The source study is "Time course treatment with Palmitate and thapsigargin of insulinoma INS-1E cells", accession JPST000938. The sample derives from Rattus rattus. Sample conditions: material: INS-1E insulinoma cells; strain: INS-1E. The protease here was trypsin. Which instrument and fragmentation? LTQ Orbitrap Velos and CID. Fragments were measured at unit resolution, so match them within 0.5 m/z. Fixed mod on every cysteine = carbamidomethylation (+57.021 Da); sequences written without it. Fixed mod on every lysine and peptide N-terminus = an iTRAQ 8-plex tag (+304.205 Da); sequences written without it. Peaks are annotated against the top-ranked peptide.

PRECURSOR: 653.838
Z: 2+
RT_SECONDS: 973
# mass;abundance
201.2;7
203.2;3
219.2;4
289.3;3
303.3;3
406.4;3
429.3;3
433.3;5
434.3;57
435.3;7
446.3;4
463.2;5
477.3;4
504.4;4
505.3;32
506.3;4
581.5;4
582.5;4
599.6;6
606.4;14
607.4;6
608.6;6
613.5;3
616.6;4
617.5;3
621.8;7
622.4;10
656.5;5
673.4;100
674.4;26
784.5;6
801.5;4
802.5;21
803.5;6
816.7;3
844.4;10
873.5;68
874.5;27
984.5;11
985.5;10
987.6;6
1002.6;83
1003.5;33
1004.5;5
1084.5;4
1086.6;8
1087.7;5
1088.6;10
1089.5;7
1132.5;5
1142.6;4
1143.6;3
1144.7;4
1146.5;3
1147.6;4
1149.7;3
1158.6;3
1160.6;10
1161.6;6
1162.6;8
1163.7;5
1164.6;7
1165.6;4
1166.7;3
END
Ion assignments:
303.3  y2 +QR
463.2  y3 +C
673.4  y5 +PL
802.5  y6 +E
873.5  y7 +A
434.3  b1 +E
505.3  b2 +A
844.4  b5 +EPL
1132.5  b7 +CQ
446.3  y3-NH3
656.5  y5-NH3
784.5  y6-H2O
406.4  a1
477.3  a2
606.4  a3
435.3  b1 isotope
506.3  b2 isotope
674.4  y5 isotope
803.5  y6 isotope
874.5  y7 isotope
Peptide call: EAEPLCQR (0.99)
Modified residues: only the fixed ones | Calculated monoisotopic mass: 1305.6654 Da | Backbone bonds with an ion: 6 of 7 | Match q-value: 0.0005 | Precursor neutral mass: 1305.661 Da | Residues the ladder does not order: P4-L5